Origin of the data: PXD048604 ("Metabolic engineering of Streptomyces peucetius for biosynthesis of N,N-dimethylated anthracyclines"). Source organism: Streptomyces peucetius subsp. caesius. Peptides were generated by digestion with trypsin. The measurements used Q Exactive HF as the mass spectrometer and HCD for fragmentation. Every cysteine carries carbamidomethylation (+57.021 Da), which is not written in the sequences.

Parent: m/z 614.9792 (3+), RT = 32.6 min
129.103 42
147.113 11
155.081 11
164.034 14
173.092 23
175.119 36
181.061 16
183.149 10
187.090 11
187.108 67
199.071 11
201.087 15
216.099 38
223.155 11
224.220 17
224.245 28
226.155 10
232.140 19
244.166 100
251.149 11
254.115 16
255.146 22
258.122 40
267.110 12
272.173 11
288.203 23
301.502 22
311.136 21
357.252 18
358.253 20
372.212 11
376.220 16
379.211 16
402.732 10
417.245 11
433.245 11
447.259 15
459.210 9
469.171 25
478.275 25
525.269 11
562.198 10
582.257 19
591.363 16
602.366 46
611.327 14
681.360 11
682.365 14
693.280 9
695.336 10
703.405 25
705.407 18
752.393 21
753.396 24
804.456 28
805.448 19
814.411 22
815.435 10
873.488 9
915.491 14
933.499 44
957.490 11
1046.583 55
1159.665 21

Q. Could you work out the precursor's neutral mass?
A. Taking the proton mass 1.00728 off the m/z and then multiplying by 3 gives 1841.916 Da.

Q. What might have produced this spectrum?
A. {"SQDSEHLLETTGKELR": "secure, 99%"}

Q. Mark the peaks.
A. y1 = 175.119, b2-NH3 = 199.071, b2 = 216.099, y2 = 288.203, y7++ = 402.732, y3 = 417.245, int(DSEH) = 469.171, y5 = 602.366, y6 = 703.405, y7 = 804.456, y14++ = 814.411, y8-H2O = 915.491, y8 = 933.499, y9 = 1046.583, y10 = 1159.665

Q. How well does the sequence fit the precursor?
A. Theoretical m/z = 614.9779, thus error = +2.1 ppm.

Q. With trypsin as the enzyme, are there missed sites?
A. missed=1; after K13.

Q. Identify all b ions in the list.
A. b2.